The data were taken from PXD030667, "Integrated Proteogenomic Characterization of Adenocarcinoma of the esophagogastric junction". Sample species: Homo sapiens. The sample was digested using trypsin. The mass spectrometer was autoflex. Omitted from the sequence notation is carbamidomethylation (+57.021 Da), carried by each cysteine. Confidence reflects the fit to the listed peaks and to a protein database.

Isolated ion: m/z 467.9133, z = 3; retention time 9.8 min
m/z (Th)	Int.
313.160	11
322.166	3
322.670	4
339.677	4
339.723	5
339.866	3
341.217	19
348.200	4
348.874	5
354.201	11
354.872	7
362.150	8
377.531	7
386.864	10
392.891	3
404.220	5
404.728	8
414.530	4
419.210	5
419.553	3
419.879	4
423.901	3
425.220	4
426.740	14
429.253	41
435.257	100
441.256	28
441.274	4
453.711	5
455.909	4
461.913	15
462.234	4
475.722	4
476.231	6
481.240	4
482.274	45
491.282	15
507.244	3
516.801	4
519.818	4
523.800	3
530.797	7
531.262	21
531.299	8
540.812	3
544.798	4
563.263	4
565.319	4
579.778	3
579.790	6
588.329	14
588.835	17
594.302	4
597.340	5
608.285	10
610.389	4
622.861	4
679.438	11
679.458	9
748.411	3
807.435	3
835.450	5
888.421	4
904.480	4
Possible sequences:
1. RES[Phospho]GGRPIKPPK	highly likely
Chemical formula: C57H101N20O19P; Theoretical neutral mass: 1400.7289 Da; Bond coverage: 3 of 11; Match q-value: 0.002; Source protein: Bromodomain-containing protein 3 (BRD3, Q15059); Organism: Homo sapiens
Peaks accounted for:
b6-H3PO4^2: 313.160
y3: 341.217
b6^2: 362.150
prec-H3PO4^3: 435.257
prec-H2O^3: 461.913
prec-NH3^3: 462.234
b9-H3PO4^2: 482.274
b10-H3PO4^2: 530.797
b9^2: 531.262
b10-H3PO4^2 iso1: 531.299
b10^2: 579.790
y6: 679.458
b8-H3PO4: 835.450